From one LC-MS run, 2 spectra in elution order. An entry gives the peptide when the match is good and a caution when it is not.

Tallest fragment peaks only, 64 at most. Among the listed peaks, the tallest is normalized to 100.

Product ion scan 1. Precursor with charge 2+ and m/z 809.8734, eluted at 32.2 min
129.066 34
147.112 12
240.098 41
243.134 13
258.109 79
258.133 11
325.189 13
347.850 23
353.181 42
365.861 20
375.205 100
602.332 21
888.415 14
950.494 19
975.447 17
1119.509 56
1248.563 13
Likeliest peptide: EQLEGSSGNN(deam)NIPMK (medium, 70%); alternatively EQLEGSSGN(deam)NNIPMK (very low, 20%)
The site of the modification is ambiguous.
Annotated peaks under the best match: y1 = 147.112, b2-H2O = 240.098, int. LE = 243.134, b2 = 258.109, b3-H2O = 353.181, y3 = 375.205, y5 = 602.332, y8 = 888.415, y9 = 975.447, y11 = 1119.509, y12 = 1248.563

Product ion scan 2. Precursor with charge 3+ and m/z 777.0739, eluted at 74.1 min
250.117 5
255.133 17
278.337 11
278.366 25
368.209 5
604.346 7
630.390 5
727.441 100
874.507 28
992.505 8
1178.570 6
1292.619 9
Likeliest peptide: (+26)-VELVHTTEGWNYFPIQTLR (low, 40%)
Annotated peaks: b2 = 255.133, b5 = 604.346, y5 = 630.390, y6 = 727.441, y7 = 874.507, b9 = 992.505, b10 = 1178.570, b11 = 1292.619

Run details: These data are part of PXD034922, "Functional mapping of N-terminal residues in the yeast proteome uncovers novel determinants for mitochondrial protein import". The material is from Saccharomyces cerevisiae. IgG affinity purification of protein A-tagged NAT subunits with ribosomes; overnight trypsin digestion; nanoLC C18 50 cm column, 98 min gradient; Q Exactive Plus, positive mode, Top20 data-dependent HCD. Conditions of this sample: strain: BY4741; material: cells; genotype: MAK3-protein A tagged; treatment: bait Mak3p (NatC); extract: IgG affinity purification of translating ribosomes (sel-TRAP). Digestion enzyme: trypsin. Tandem mass spectra were obtained by HCD.